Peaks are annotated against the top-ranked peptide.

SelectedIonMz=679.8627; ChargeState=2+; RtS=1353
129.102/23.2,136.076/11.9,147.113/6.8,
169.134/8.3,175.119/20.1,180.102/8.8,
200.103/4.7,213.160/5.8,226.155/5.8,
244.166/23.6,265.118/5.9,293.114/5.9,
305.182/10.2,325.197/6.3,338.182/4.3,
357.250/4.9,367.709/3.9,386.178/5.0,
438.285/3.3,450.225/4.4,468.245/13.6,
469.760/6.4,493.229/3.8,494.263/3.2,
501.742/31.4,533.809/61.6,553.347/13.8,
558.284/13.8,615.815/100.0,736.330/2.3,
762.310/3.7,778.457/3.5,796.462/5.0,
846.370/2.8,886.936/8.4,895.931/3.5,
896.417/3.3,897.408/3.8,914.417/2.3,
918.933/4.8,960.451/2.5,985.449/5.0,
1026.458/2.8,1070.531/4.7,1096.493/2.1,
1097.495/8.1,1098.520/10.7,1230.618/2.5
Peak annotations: 147.113 y1 +K, 244.166 y2 +P, 357.250 y3 +I, 796.462 y7, 533.809 y9++ +NR, 293.114 b2 +YE, 846.370 b7, 501.742 b8++ +R, 558.284 b9++ +I, 129.102 y1-H2O, 226.155 y2-H2O, 778.457 y7-H2O, 985.449 b8-NH3, 493.229 b8-NH3++, 265.118 a2, 325.197 int PAR, 386.178 int NRD, 438.285 int PARI, 136.076 imm Y
Call: YENRDPARIPK
Confidence in the match: 99%
Other possibilities: none found
Chemical formula: C59H95N19O18 | Precursor error: +0.4 ppm | Bond coverage: 6 of 10 | Protein: BCLAF1 and THRAP3 family member 3 (Bclaf3, A2AG58) | Protein's organism: Mus musculus

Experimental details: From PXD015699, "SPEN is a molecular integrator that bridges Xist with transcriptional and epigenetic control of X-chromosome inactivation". Source species: Mus musculus. The sample: material: nuclear extract; extract: GFP-trap immunoprecipitate. Proteolytic enzyme: trypsin. Fragmentation by HCD; spectra measured on Q Exactive HF-X.